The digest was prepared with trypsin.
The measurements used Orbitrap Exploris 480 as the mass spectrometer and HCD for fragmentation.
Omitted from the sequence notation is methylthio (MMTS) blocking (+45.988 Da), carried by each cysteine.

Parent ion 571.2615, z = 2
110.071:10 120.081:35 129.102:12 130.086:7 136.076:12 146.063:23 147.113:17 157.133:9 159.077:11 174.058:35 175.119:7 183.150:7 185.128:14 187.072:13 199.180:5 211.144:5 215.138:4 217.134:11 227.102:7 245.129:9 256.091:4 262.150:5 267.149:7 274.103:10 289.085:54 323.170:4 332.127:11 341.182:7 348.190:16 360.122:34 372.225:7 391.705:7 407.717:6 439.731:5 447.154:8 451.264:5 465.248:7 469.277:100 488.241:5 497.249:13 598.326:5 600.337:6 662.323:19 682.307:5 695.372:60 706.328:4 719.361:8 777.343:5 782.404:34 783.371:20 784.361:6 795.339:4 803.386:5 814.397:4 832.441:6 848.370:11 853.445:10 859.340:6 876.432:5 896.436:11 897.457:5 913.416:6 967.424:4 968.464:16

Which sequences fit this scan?
[Acetyl]-MDASPEPPQK
How sure: high

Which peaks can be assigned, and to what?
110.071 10 none
120.081 35 none
129.102 12 y1-H2O
130.086 7 y1-NH3
136.076 12 none
146.063 23 a1
147.113 17 y1
157.133 9 none
159.077 11 int(AS)
174.058 35 b1
175.119 7 none
183.150 7 none
185.128 14 none
187.072 13 int(DA)
199.180 5 none
211.144 5 none
215.138 4 none
217.134 11 none
227.102 7 int(PE)
245.129 9 none
256.091 4 int(DAS-H2O)
262.150 5 none
267.149 7 none
274.103 10 int(DAS)
289.085 54 b2
323.170 4 int(PPQ)
332.127 11 a3
341.182 7 none
348.190 16 y6++
360.122 34 b3
372.225 7 y3
391.705 7 y7++
407.717 6 none
439.731 5 none
447.154 8 b4
451.264 5 y4-H2O
465.248 7 none
469.277 100 y4
488.241 5 none
497.249 13 none
598.326 5 none
600.337 6 none
662.323 19 none
682.307 5 none
695.372 60 y6
706.328 4 none
719.361 8 none
777.343 5 none
782.404 34 y7
783.371 20 none
784.361 6 none
795.339 4 none
803.386 5 none
814.397 4 none
832.441 6 none
848.370 11 none
853.445 10 y8
859.340 6 none
876.432 5 none
896.436 11 none
897.457 5 none
913.416 6 none
967.424 4 none
968.464 16 y9

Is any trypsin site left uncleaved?
Missed cleavages: none.

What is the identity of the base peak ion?
The signal at m/z 469.277 corresponds to y4, namely the last 4 residues (PPQK), charge 1+.